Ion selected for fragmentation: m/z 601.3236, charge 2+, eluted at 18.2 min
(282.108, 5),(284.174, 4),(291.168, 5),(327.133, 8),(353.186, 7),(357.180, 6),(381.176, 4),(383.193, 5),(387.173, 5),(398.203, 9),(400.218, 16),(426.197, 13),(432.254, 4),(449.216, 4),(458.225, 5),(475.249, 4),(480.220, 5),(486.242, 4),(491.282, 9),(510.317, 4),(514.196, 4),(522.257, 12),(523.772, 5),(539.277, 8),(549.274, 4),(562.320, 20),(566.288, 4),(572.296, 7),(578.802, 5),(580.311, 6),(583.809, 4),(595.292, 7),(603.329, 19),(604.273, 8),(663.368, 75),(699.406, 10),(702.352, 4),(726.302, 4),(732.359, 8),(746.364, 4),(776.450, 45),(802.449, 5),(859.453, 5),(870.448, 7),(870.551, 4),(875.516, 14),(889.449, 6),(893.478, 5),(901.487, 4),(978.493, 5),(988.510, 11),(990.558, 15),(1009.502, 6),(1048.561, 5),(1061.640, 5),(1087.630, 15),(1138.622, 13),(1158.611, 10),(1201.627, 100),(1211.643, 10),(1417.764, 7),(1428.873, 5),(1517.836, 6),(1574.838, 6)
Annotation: y7 (663.368); y8 (776.450); y6 (562.320); y10 (990.558); y9 (875.516); b4 (426.197); a4 (398.203); y5 (491.282); b3 (327.133); b5 (539.277); b9-H2O (893.478); y3 (291.168)
Top candidate: [Carbamidomethyl]-GPDVLTATVSGK
Estimated confidence: about even
Observed mass: 1200.633 Da

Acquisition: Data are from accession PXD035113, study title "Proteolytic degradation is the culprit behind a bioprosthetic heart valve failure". Species: Homo sapiens. Proteins were subjected to digestion with trypsin. The spectra were recorded on maXis.